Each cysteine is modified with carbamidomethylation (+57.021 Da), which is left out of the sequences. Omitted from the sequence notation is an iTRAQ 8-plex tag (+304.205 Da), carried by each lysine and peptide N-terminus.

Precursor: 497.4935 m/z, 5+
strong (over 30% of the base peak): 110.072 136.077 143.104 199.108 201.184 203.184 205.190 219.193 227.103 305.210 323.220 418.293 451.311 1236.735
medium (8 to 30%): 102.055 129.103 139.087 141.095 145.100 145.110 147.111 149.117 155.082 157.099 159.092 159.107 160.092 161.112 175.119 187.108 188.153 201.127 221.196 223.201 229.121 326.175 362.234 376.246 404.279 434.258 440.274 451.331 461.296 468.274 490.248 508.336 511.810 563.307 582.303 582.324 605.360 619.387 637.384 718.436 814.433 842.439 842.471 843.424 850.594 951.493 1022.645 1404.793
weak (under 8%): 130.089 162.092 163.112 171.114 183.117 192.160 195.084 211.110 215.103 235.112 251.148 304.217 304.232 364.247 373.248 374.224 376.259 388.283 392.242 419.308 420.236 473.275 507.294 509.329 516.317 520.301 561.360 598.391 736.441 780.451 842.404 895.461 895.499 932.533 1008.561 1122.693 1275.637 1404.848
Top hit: IKGDVDVSVPEVEGK
Probability correct: 0.90
PTMs: only the fixed ones; Monoisotopic mass: 2482.4411 Da; Precursor error: -4.0 ppm; Bonds covered: 9 of 14; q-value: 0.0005; Protein: AHNAK nucleoprotein (AHNAK, A0ABI8ARF9); Location: 2256-2270; Precursor neutral mass: 2482.431 Da; Residues whose order the peaks leave open: G3-D4, V7-E11
Explained peaks: [(102.055, "imm E"), (305.210, "intact tag"), (418.293, "b1"), (451.311, "y1"), (508.336, "y2"), (561.360, "b5^2"), (637.384, "y3"), (718.436, "y4-18"), (736.441, "y4"), (850.594, "b2"), (1008.561, "b14-17^2"), (1022.645, "b4"), (1236.735, "b6"), (1404.848, "b8-18")]

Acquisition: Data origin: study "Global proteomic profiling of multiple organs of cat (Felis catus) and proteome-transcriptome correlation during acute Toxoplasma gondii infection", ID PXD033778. Sample from Felis catus. Recorded for this sample: time: 7 days post-infection. Peptides were generated by digestion with trypsin. Instrument for these spectra: TripleTOF 5600.